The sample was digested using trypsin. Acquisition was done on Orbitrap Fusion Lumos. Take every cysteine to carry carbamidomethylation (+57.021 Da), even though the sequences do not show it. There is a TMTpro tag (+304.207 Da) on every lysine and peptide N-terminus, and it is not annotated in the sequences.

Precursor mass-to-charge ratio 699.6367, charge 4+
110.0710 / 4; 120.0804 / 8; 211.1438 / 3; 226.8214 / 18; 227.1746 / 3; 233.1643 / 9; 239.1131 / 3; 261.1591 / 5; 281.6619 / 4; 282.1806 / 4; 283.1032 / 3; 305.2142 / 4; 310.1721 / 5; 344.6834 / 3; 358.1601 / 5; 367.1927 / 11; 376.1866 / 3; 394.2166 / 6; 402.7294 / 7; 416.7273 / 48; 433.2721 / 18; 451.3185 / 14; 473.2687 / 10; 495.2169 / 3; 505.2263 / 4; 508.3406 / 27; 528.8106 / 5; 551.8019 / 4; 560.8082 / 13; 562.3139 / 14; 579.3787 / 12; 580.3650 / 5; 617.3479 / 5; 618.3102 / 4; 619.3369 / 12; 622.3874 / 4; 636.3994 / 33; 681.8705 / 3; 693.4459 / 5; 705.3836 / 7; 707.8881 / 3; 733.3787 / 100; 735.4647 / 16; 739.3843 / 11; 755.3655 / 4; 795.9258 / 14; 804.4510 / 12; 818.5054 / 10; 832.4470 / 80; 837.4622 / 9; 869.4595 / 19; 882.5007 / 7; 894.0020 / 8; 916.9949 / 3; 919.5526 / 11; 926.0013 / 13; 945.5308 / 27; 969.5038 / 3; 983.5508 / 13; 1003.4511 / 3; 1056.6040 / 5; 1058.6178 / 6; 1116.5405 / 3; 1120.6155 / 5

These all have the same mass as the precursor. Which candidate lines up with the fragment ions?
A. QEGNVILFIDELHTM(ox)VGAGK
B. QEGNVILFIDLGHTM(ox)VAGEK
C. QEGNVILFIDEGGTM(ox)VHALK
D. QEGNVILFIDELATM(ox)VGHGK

Selected: A, QEGNVILFIDELHTM(ox)VGAGK. The counts of b and y ions that match are 22 for A, 14 for B, 14 for C and 17 for D.

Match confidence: high
Annotation: {"733.3787": "b4", "832.4470": "b5", "636.3994": "y4", "508.3406": "y2", "945.5308": "b6", "869.4595": "y13++", "433.2721": "b1", "735.4647": "y5", "562.3139": "b2", "795.9258": "y12++", "451.3185": "y1", "560.8082": "y8++", "983.5508": "y7", "926.0013": "y14++", "619.3369": "b3", "804.4510": "a5", "579.3787": "y3", "919.5526": "y7-CH4SO", "739.3843": "y11++", "818.5054": "y6-CH4SO", "233.1643": "internal LF-CO", "837.4622": "y13-CH4SO++", "894.0020": "y14-CH4SO++", "120.0804": "immonium F", "705.3836": "a4", "882.5007": "y6", "1058.6178": "b7", "358.1601": "internal IDE", "261.1591": "internal LF", "617.3479": "y9++", "1120.6155": "y8", "1056.6040": "y8-CH4SO", "528.8106": "y8-CH4SO++", "110.0710": "immonium H", "505.2263": "internal FIDE", "551.8019": "y8-H2O++", "305.2142": "cleaved tag", "227.1746": "internal IL", "916.9949": "y14-H2O++", "681.8705": "y10++", "495.2169": "internal DELH", "239.1131": "internal HT", "376.1866": "internal FID"}